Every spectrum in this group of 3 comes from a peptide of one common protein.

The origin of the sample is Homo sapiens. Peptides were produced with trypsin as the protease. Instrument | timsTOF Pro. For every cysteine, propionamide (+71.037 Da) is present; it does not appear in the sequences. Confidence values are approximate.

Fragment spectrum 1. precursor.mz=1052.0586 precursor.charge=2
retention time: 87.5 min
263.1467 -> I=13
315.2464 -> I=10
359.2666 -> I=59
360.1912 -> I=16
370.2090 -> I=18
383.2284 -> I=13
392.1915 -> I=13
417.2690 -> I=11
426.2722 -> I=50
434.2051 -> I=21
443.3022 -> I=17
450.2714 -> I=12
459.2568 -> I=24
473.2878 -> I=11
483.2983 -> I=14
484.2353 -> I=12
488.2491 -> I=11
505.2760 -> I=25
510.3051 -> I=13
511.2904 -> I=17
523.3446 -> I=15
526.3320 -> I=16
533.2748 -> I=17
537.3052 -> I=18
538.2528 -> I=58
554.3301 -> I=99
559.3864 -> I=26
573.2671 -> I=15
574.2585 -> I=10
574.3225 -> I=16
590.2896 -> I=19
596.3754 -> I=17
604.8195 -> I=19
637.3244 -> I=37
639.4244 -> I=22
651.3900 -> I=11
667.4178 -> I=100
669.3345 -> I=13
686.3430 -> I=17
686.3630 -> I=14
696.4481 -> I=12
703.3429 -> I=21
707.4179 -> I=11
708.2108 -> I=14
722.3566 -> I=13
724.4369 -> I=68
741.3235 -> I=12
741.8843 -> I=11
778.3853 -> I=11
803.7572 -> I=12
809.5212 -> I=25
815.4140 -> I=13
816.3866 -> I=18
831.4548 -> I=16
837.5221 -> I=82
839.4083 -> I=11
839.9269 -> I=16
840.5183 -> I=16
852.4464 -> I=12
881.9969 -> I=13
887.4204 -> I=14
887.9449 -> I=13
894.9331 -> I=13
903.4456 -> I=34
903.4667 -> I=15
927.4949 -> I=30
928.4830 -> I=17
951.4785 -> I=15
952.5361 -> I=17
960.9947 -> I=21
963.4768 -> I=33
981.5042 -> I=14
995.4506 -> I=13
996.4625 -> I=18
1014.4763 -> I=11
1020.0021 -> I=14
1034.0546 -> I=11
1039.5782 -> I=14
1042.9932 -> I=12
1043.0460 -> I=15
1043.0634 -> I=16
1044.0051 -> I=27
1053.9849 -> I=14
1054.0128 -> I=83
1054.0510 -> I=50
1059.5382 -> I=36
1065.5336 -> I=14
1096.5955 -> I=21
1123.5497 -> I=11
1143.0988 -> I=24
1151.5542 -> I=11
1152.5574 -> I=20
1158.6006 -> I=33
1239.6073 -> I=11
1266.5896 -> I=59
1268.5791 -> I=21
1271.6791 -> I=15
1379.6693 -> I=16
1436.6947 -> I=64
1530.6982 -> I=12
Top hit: AILQQLGLN(deam)STCDDSILVK, probability 98%
Peak identities: 667.4178 [b(6)] | 554.3301 [b(5)] | 837.5221 [b(8)] | 724.4369 [b(7)] | 1436.6947 [y(13)] | 359.2666 [y(3)] | 1266.5896 [y(11)] | 426.2722 [b(4)] | 903.4456 [y(16) 2+] | 963.4768 [y(8)] | 559.3864 [y(5)] | 809.5212 [a(8)] | 370.2090 [internal LQQ] | 537.3052 [b(5)-NH3] | 952.5361 [b(9)] | 526.3320 [a(5)] | 1379.6693 [y(12)] | 951.4785 [y(17)-NH3 2+] | 1043.0460 [precursor-H2O 2+] | 1039.5782 [b(10)] | 894.9331 [y(16)-NH3 2+] | 839.4083 [y(15) 2+] | 1151.5542 [y(10)] | 707.4179 [b(7)-NH3]

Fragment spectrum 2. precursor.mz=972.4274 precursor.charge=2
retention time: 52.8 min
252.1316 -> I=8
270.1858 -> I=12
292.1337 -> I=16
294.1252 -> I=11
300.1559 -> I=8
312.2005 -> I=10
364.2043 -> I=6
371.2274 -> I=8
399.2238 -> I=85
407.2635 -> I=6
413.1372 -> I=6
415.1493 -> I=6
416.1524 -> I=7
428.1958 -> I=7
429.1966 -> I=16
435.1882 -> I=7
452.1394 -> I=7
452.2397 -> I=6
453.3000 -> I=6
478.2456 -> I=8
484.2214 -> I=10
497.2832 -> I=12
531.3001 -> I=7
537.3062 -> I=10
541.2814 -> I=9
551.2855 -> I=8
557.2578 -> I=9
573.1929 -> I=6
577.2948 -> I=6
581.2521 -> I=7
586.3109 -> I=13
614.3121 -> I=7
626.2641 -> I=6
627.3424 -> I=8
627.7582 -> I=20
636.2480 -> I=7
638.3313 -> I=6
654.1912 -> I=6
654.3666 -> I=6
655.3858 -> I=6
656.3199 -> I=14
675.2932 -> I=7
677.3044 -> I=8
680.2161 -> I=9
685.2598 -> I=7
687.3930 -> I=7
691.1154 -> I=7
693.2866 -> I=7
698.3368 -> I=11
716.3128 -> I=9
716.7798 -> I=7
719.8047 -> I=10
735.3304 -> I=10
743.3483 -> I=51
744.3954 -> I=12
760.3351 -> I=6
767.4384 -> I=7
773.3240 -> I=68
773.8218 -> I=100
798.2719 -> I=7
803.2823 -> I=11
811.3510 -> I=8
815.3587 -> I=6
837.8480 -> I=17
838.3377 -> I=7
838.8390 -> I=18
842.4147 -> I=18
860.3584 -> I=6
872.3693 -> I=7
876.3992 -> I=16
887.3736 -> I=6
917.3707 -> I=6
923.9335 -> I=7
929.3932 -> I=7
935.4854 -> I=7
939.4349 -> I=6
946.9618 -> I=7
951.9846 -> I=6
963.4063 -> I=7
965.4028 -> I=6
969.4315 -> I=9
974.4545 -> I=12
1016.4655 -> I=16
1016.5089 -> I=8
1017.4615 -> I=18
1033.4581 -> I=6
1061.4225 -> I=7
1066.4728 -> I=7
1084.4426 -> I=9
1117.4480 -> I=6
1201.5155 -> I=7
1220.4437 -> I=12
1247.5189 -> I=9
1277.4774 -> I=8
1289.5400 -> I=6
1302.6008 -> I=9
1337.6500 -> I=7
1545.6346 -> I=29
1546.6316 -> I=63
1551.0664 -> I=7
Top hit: LGVEPSDDDCVSVQHVC, probability 99%
Peak identities: 773.8218 [y(13) 2+ iso1] | 399.2238 [b(4)] | 773.3240 [y(13) 2+] | 743.3483 [y(6)] | 1545.6346 [y(13)] | 1017.4615 [y(8) iso1] | 842.4147 [y(7)] | 837.8480 [y(14) 2+] | 876.3992 [b(16) 2+] | 292.1337 [y(2)] | 1016.4655 [y(8)] | 429.1966 [y(3)] | 656.3199 [y(5)] | 270.1858 [b(3)] | 698.3368 [b(7)] | 1084.4426 [b(10)-H2O] | 557.2578 [y(4)] | 371.2274 [a(4)] | 1201.5155 [b(11)] | 963.4063 [precursor-H2O 2+] | 415.1493 [internal PSDD] | 887.3736 [y(15) 2+]

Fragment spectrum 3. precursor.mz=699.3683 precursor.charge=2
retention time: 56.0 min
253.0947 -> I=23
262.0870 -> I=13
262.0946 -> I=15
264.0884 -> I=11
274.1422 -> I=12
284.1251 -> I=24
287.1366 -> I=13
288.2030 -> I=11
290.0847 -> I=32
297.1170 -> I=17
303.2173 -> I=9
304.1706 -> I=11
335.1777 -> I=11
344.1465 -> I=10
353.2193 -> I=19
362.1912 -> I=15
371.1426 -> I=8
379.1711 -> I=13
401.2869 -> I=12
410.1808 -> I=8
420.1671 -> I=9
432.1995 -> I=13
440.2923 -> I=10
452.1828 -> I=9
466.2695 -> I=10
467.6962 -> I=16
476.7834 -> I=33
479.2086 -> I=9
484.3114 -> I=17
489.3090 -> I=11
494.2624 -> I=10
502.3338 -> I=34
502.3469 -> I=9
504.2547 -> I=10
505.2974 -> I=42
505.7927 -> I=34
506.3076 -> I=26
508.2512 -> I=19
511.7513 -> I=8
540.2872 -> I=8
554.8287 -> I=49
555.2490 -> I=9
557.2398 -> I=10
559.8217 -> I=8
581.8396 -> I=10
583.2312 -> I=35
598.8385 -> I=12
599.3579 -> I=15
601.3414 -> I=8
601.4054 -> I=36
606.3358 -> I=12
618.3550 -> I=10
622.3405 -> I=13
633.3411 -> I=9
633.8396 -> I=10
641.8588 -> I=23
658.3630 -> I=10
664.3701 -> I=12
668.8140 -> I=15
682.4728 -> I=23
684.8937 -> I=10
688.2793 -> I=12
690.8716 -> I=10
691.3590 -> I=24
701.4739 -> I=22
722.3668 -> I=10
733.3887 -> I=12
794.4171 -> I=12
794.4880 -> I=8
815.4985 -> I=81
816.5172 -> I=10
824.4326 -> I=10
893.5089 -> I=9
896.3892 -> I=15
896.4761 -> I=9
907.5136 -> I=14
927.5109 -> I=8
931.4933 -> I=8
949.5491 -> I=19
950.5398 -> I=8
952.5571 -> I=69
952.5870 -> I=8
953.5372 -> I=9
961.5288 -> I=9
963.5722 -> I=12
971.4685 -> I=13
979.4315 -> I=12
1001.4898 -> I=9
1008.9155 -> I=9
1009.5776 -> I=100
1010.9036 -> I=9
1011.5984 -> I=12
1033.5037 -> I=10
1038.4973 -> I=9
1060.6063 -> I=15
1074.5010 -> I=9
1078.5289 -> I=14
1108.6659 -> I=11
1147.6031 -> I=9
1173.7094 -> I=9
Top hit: DCVGHDVVTLLR, probability 99%
Peak identities: 1009.5776 [y(9)] | 815.4985 [y(7)] | 952.5571 [y(8)] | 554.8287 [y(10) 2+] | 505.2974 [y(9) 2+] | 601.4054 [y(5)] | 583.2312 [b(5)] | 502.3338 [y(4)] | 476.7834 [y(8) 2+] | 290.0847 [b(2)] | 641.8588 [y(11) 2+] | 682.4728 [y(6)-H2O] | 896.3892 [b(8)] | 262.0870 [a(2)] | 979.4315 [b(9)-H2O] | 401.2869 [y(3)] | 288.2030 [y(2)] | 1108.6659 [y(10)] | 633.8396 [y(11)-NH3 2+ iso1] | 633.3411 [y(11)-NH3 2+] | 371.1426 [b(3)-H2O]

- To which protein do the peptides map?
  Hexokinase-1 (HK1, P19367).

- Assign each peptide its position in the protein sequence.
  LGVEPSDDDCVSVQHVC (359-375), DCVGHDVVTLLR (627-638), AILQQLGLNSTCDDSILVK (802-820).

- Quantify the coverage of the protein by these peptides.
  Out of 917 residues, 48; that is 5%.